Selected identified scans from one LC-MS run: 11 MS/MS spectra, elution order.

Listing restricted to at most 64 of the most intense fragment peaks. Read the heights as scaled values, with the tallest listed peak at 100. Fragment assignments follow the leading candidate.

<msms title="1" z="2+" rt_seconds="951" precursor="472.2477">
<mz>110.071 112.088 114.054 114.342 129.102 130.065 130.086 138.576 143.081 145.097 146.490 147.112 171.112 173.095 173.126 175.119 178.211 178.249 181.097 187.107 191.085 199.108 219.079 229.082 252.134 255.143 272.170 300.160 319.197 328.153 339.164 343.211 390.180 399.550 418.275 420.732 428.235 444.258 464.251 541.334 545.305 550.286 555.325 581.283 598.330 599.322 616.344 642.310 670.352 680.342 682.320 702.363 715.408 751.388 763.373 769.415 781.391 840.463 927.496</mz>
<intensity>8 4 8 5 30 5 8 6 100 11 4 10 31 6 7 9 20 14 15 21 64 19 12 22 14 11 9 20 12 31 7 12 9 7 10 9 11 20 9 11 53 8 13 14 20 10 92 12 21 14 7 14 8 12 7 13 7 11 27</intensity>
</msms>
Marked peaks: imm R-NH3 112.09; b1 114.05; y1 175.12; b2 229.08; y2-NH3 255.14; y2 272.17; a3 300.16; b3 328.15; y3 343.21; y4 444.26; y5 545.31; y6-H2O 598.33; y6-NH3 599.32; y6 616.34; y7 715.41
Candidates:
1) (+42.01)-ADVATTAPR (0.99)
Bonds covered: 8 of 8

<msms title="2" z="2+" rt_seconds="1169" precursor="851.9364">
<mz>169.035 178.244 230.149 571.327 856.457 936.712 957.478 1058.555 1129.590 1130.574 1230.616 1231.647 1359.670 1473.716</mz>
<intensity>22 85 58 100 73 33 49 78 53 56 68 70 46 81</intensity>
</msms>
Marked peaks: b2 230.15; y5 571.33; y8 856.46; y10 1058.56; y11 1129.59; y12 1230.62; y13 1359.67; y14 1473.72
Candidates:
1) TKNETATTGLDGLPER (0.90)
Bonds covered: 7 of 15

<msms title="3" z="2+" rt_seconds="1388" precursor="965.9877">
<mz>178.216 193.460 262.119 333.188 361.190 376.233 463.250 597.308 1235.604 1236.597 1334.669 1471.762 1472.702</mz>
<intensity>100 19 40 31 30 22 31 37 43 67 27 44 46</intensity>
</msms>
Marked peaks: b3 262.12; b4 361.19; y4 463.25; b6 597.31; y11 1235.60; y12 1334.67
Candidates:
1) GGFVVHVTNSNNIESTQK (0.90)
Bonds covered: 5 of 17

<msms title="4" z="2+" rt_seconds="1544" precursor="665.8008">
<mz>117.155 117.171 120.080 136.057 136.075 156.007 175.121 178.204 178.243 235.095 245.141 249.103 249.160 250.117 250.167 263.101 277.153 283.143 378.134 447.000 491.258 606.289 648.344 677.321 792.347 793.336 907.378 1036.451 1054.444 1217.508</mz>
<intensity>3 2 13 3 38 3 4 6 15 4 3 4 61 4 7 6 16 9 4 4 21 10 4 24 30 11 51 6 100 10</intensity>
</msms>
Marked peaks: imm F 120.08; imm Y 136.08; y1 175.12; a2 249.16; FD internal 263.10; b2 277.15; y4 491.26; y5 606.29; y6 677.32; y7 792.35; y8 907.38; y9 1054.44; y10 1217.51
Candidates:
1) LYFDDADTQSR (0.99)
Bonds covered: 8 of 10

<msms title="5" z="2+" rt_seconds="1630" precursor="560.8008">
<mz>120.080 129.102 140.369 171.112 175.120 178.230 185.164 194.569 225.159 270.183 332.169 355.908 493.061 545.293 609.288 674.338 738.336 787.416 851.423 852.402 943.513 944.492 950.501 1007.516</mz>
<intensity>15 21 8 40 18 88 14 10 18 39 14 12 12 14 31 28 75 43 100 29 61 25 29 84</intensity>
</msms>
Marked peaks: y1-H2O 129.10; b2 171.11; b3 270.18; y5-CH4SO 545.29; y5 609.29; y6-CH4SO 674.34; y6 738.34; y7 851.42; y9-CH4SO 943.51; y8 950.50; y9 1007.52
Candidates:
1) IGVIESM(+15.99)LDK (0.99)
Bonds covered: 5 of 9

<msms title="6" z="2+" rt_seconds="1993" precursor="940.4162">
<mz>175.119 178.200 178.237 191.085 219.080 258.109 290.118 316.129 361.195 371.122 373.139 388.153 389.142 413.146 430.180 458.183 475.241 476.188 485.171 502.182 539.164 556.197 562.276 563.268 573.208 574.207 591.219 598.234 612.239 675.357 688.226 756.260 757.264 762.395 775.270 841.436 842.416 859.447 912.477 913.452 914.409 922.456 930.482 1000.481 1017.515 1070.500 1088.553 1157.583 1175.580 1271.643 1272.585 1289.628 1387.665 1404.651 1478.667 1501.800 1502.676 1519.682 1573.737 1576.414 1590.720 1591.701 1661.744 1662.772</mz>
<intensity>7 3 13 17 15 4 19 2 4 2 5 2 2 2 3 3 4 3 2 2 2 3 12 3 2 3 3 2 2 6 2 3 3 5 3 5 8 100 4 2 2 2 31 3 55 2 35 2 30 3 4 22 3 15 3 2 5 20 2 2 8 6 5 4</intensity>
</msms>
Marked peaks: y1 175.12; a2 191.09; b2 219.08; AAD internal 258.11; b3 290.12; y2 361.20; AADD internal 373.14; y3 475.24; b5 476.19; y4 562.28; b6-H2O 573.21; b6 591.22; y5 675.36; b7-NH3 688.23; y6 762.40; b8-NH3 775.27; y7-H2O 841.44; y7-NH3 842.42; y7 859.45; y8-H2O 912.48; y8-NH3 913.45; y8 930.48; y9-NH3 1000.48; y9 1017.52; y10 1088.55; y11-H2O 1157.58; y11 1175.58; y12-NH3 1272.59; y12 1289.63; y13 1404.65; y14-NH3 1502.68; y14 1519.68; y15 1590.72; y16 1661.74
Candidates:
1) SMAADDNSASAPSLSNWR (0.99)
Bonds covered: 16 of 17

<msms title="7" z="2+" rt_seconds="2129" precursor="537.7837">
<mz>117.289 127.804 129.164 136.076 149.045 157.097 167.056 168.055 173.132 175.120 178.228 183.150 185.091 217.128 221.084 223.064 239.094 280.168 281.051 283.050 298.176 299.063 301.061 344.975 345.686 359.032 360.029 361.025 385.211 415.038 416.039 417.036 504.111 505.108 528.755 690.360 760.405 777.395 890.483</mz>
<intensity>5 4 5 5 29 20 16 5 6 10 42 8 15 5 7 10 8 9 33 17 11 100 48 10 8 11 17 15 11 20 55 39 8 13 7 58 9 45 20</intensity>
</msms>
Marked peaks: a2 157.10; y1 175.12; b2 185.09; b3-H2O 280.17; b3 298.18; y6^2 345.69; b4 385.21; y6 690.36; y7 777.40; y8 890.48
Candidates:
1) SPLSPFVGDR (0.90)
Bonds covered: 4 of 9

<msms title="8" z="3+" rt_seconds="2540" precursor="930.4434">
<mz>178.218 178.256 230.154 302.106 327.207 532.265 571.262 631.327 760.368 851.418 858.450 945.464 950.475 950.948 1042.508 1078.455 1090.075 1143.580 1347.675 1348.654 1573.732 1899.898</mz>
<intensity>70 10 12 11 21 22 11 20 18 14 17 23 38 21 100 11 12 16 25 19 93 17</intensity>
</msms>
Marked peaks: y4 532.27; y5 631.33; y6 760.37; y15^2 851.42; y8 945.46; y17^2 950.48; y9 1042.51; y14 1573.73; y17 1899.90
Candidates:
1) VGEDFENVPTKPEGFTPNAEVWNGR (0.90)
Bonds covered: 8 of 24

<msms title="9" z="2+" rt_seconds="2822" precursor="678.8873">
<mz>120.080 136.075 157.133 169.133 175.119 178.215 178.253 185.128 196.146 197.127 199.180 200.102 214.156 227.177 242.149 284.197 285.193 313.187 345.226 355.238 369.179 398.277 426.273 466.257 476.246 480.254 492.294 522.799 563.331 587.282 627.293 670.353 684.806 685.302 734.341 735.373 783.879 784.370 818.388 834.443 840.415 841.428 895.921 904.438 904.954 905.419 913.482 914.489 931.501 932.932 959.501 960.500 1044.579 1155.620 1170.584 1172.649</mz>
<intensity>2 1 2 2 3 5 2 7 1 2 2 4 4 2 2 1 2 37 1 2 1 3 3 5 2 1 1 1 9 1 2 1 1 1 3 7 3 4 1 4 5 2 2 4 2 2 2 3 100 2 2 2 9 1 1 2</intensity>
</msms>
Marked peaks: imm F 120.08; a2 157.13; PV-CO internal 169.13; y1 175.12; b2 185.13; PV internal 197.13; AQ internal 200.10; QI-CO internal 214.16; QI internal 242.15; a3 285.19; b3 313.19; y3 345.23; PVGD internal 369.18; a4 398.28; b4 426.27; y9^2 466.26; y4 492.29; y10^2 522.80; y5 563.33; PVGDAF internal 587.28; y7 735.37; y8 834.44; y9-H2O 913.48; y9-NH3 914.49; y9 931.50; y10 1044.58; y11-NH3 1155.62; y11 1172.65
Candidates:
1) IAQIPVGDAFLGR (0.99)
Bonds covered: 9 of 12

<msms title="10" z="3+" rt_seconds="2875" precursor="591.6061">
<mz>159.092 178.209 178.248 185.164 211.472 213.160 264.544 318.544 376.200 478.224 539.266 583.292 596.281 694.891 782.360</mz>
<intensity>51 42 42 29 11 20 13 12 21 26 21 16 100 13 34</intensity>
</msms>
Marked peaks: imm W 159.09; a2 185.16; b2 213.16; y5 596.28; y6 782.36
Candidates:
1) LVAWYDNEWGYSNR (0.90)
Bonds covered: 3 of 13

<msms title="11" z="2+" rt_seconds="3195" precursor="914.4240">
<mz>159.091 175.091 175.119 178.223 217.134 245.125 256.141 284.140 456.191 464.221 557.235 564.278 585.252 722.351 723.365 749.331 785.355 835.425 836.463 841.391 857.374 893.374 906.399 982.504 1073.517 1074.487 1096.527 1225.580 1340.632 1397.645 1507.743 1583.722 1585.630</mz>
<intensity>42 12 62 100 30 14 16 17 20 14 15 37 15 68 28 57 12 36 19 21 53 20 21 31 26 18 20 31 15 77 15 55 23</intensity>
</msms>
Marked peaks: imm W 159.09; y1 175.12; a2 217.13; b2 245.13; PW internal 284.14; PWGD internal 456.19; y4 564.28; b5-H2O 585.25; y6 722.35; y7 835.43; y8 982.50; y9 1096.53; y10 1225.58; y11 1340.63; y12 1397.65; y13 1583.72
Candidates:
1) FPWGDENFIGTPYER (0.99)
Bonds covered: 10 of 14

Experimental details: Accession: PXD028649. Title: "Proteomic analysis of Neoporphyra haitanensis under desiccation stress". The sample is from Pyropia haitanensis. Digestion protease: trypsin. Mass spectrometer Orbitrap Fusion Lumos, fragmentation HCD.